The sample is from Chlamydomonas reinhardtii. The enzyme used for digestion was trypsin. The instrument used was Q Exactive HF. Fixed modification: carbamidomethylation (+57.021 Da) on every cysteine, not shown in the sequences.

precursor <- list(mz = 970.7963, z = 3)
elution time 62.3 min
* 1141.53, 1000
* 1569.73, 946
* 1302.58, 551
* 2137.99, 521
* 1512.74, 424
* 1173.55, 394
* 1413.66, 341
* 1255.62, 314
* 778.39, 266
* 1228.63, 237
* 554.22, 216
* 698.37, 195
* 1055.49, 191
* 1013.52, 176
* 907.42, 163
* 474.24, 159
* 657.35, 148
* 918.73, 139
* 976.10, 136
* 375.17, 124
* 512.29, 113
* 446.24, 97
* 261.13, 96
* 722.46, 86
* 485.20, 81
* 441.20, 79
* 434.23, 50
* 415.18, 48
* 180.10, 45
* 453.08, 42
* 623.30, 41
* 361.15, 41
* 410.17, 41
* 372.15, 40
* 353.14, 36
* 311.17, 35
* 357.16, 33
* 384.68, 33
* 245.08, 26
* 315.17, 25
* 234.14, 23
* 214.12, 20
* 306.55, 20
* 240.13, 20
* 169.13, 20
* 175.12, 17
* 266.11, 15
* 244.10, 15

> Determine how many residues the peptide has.
Residues: 25.

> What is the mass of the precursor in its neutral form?
Subtract 1.00728 from the m/z and multiply the result by 3: 2909.367 Da.

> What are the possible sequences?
{"IM(+15.99)NVIGEPVDEQGPIECSEVWSIHR": "99%"}

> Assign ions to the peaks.
y1	175.12
y4	512.29
y5	698.37
y8	1013.52
y9	1173.55
y10	1302.58
y12	1512.74
y13	1569.73
y18	2137.99
b2	261.13
b3	375.17
b4	474.24
b3-CH4SO	311.17
b3-H2O	357.16
a4	446.24
internal-NV	214.12
internal-DE	245.08
internal-M(+15.99)NV	361.15
internal-EPVD	441.20

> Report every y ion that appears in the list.
y1, y4, y5, y8, y9, y10, y12, y13 and y18.

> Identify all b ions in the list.
b2, b3 and b4.

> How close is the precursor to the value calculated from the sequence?
Calculated m/z 970.7969 implies an error of -0.6 ppm.

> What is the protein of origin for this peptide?
ATP synthase subunit beta, mitochondrial (ATP2, P38482), residues 121 to 145.